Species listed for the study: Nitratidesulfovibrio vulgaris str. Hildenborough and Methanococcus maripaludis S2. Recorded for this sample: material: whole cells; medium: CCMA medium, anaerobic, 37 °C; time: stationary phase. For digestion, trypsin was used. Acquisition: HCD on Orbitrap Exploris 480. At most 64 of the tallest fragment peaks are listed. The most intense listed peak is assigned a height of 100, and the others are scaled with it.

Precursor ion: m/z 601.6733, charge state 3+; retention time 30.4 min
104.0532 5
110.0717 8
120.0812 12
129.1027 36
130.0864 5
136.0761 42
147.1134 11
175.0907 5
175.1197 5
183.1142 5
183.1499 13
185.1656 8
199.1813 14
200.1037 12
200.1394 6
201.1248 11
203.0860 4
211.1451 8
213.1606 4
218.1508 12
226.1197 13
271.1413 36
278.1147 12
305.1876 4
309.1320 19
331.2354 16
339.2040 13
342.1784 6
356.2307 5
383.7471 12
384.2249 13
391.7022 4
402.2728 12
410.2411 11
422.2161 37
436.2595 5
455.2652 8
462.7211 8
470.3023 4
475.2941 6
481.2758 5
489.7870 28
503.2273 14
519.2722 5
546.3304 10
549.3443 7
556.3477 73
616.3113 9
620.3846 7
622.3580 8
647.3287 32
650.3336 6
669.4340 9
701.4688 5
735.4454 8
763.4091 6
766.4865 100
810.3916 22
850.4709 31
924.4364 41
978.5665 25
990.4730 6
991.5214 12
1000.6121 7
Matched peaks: 110.07 -> imm. H | 129.10 -> y1-H2O+ | 130.09 -> y1-NH3+ | 136.08 -> imm. Y | 147.11 -> y1+ | 183.15 -> internal IP-CO | 200.14 -> y2-H2O+ | 201.12 -> y2-NH3+ | 211.15 -> internal IP | 218.15 -> y2+ | 226.12 -> internal PQ | 278.11 -> internal YN | 309.13 -> b3+ | 331.24 -> y3+ | 339.20 -> internal LPQ | 383.75 -> y7++ | 410.24 -> internal PQLA | 422.22 -> b4+ | 436.26 -> internal PLPQ | 462.72 -> b9++ | 503.23 -> internal PGAYN | 519.27 -> b5+ | 549.34 -> internal PLPQL | 556.35 -> y5+ | 616.31 -> internal PGAYNI | 647.33 -> b7+ | 669.43 -> y6+ | 766.49 -> y7+ | 810.39 -> b8+ | 924.44 -> b9+
Potential peptides:
  NGHIPGAYNIPLPQLAK (confidence 0.99)
Modifications: none | Precursor error: +7.8 ppm | Bonds covered: 12 of 16 | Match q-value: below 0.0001 | Protein match: Rhodanese-like domain protein (DVU_1368, Q72CB5) | Residues: 470-486 | Residues whose order the peaks leave open: N1-H3, G6-A7, P13-Q14